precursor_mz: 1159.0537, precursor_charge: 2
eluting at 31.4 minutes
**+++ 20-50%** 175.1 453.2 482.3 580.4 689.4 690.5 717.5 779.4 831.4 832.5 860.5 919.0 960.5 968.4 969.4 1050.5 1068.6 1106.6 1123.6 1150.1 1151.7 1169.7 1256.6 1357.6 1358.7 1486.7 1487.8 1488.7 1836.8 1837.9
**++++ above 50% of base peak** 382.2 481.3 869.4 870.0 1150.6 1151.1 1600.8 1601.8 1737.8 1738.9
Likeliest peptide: AFYVVHNETSTGTMVNYLDR (very strong)
Elemental formula: C102H153N27O33S
Mass error: +3.6 ppm
Explained intensity: 74%
Backbone bonds with an ion: 12 of 19
Protein match: Serine--pyruvate transaminase (Nmar_1731, A9A2V0)
Residues: 130-149
Organism: Nitrosopumilus maritimus
Observed mass: 2316.093 Da
Order not fixed by the main ion series: F2-Y3, G12-M14, V15-D19
Explained peaks: 175.1 y1 | 382.2 b3 | 453.2 a4 | 481.3 b4 | 482.3 b4 iso1 | 580.4 b5 | 689.4 a6 | 717.5 b6 | 779.4 y6 | 831.4 b7 | 860.5 y15-H2O++ | 869.4 y15++ | 919.0 y16++ | 960.5 b8 | 968.4 y17++ | 1068.6 y9 | 1123.6 y19++ | 1150.1 precursor-H2O++ | 1169.7 y10 | 1256.6 y11 | 1357.6 y12 | 1358.7 y12 iso1 | 1486.7 y13 | 1487.8 y13 iso1 | 1600.8 y14 | 1601.8 y14 iso1 | 1737.8 y15 | 1738.9 y15 iso1 | 1836.8 y16 | 1837.9 y16 iso1

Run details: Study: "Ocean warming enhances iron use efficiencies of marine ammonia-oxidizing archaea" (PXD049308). Sample origin: Nitrosopumilus maritimus SCM1. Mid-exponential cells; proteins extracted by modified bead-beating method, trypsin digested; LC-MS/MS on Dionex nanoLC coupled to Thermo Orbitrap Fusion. Experimental condition: strain: SCM1; material: whole cells; medium: trace metal clean medium with 1 mM ammonia. The enzyme used for digestion was trypsin. Measured on Orbitrap Fusion. Fragment m/z values are accurate only to about 0.5.